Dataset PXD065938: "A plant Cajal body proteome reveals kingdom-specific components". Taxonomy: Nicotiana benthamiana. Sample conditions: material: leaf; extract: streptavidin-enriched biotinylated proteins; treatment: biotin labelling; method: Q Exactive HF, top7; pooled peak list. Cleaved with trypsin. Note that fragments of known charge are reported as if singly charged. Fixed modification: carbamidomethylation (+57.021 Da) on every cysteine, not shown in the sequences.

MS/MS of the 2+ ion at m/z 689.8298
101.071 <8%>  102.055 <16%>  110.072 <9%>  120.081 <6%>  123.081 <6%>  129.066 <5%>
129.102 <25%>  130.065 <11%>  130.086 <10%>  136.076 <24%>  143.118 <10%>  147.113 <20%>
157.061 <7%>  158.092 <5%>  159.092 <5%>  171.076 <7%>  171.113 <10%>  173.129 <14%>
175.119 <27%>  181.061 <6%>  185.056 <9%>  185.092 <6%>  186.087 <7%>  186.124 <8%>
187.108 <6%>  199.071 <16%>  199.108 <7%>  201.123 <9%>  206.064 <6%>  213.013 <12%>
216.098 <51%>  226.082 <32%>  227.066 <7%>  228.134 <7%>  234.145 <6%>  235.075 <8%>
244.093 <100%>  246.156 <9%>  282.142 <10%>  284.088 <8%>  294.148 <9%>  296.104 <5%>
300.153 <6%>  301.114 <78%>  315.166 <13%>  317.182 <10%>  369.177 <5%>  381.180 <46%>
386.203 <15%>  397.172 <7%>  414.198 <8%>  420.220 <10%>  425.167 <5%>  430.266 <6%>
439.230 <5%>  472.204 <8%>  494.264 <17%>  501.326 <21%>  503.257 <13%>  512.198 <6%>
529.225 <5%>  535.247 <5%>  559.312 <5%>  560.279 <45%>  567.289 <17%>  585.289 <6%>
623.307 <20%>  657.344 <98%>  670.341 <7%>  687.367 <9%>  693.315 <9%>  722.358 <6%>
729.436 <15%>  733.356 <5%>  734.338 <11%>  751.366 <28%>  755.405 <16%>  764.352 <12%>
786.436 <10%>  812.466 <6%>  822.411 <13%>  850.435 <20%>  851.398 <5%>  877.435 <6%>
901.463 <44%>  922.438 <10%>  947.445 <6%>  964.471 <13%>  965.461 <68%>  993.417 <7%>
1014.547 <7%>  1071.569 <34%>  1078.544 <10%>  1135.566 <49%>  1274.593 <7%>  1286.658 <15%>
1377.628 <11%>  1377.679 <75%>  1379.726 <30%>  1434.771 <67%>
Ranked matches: {"NEGIDVQEISM[+15.9949]K": 0.99}
Elemental formula: C56H95N15O23S
Monoisotopic mass: 1377.6446 Da
Precursor mass error: +0.3 ppm
Explained intensity: 50%
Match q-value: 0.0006
Fragment matches: 101.07 -> immonium Q | 102.06 -> immonium E | 129.10 -> y1-H2O | 130.09 -> y1-NH3 | 147.11 -> y1 | 216.10 -> a2 | 226.08 -> b2-H2O | 227.07 -> b2-NH3 | 244.09 -> b2 | 282.14 -> int EGI-H2O | 284.09 -> b3-NH3 | 294.15 -> y2 | 300.15 -> int EGI | 301.11 -> b3 | 317.18 -> y3-CH4SO | 381.18 -> y3 | 386.20 -> a4 | 397.17 -> b4-NH3 | 414.20 -> b4 | 430.27 -> y4-CH4SO | 472.20 -> int DVQE | 494.26 -> y4 | 512.20 -> b5-NH3 | 529.23 -> b5 | 559.31 -> y5-CH4SO | 623.31 -> y5 | 687.37 -> y6-CH4SO | 733.36 -> y6-H2O | 734.34 -> y6-NH3 | 751.37 -> y6 | 786.44 -> y7-CH4SO | 850.44 -> y7 | 901.46 -> y8-CH4SO | 947.45 -> y8-H2O | 965.46 -> y8 | 1014.55 -> y9-CH4SO | 1071.57 -> y10-CH4SO | 1078.54 -> y9 | 1135.57 -> y10